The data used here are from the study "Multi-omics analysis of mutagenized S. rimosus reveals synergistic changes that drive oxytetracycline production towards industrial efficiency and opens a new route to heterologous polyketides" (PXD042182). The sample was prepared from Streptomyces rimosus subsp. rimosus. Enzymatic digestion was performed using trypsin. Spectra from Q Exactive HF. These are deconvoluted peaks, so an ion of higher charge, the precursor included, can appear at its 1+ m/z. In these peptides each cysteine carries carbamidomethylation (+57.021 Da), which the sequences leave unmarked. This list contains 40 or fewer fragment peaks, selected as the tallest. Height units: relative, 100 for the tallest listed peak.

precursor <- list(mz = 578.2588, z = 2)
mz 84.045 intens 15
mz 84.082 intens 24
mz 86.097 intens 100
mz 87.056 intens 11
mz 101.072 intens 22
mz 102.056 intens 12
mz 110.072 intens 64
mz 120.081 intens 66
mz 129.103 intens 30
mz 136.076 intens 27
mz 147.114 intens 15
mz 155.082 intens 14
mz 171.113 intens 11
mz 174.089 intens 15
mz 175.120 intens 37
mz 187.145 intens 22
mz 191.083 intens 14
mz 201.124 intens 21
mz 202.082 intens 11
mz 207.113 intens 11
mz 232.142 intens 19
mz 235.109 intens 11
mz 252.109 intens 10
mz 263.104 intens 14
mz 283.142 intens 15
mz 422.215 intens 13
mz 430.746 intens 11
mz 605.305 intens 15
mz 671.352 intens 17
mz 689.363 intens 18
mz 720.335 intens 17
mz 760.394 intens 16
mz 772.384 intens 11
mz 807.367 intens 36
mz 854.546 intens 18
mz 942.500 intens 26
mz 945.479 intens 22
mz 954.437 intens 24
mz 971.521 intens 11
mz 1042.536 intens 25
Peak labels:
Imm-L/I	86.10
a1+	87.06
Imm-F	120.08
a2+	174.09
y1+	175.12
b2+	202.08
y5+	605.31
y6+	720.34
y7+	807.37
y8+	954.44
Interpretation: NSFSDADLMR
P(correct): 99%
Mass error: +0.4 ppm
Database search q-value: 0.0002
Protein match: 2,3-dehydroadipyl-CoA hydratase (paaF3, A0ABY3YZC5)
Location: 76-85